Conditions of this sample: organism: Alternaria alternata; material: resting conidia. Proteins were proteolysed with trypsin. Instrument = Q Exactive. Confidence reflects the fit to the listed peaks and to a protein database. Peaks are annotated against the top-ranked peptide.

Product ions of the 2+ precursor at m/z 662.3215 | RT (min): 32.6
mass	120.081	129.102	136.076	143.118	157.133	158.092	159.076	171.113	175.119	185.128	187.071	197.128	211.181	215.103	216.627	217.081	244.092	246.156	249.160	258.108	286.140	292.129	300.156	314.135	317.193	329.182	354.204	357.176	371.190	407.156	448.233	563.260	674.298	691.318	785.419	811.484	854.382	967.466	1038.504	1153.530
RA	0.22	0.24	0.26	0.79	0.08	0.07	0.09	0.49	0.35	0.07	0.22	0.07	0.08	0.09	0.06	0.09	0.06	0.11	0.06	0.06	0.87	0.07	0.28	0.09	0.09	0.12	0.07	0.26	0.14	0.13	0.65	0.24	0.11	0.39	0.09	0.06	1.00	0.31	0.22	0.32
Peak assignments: 175.119 y1 +R, 246.156 y2 +A, 317.193 y3 +A, 448.233 y4 +M, 563.260 y5 +D, 691.318 y6 +Q, 854.382 y7 +Y, 967.466 y8 +L, 1038.504 y9 +A, 1153.530 y10 +D, 171.113 b2 +AV, 286.140 b3 +D, 357.176 b4 +A, 158.092 y1-NH3, 674.298 y6-NH3, 143.118 a2, 329.182 a4, 157.133 int AL-CO, 159.076 int DA-CO, 185.128 int AL, 187.071 int DA, 215.103 int VD, 244.092 int QD, 292.129 int YQ, 300.156 int DAL, 407.156 int YQD, 136.076 imm. Y
Top candidate: AVDALYQDMAAR
Confidence: 99%
PTMs: none
Cleavages seen: 10 of 11
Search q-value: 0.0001
Peptide ends: one end was not made by the enzyme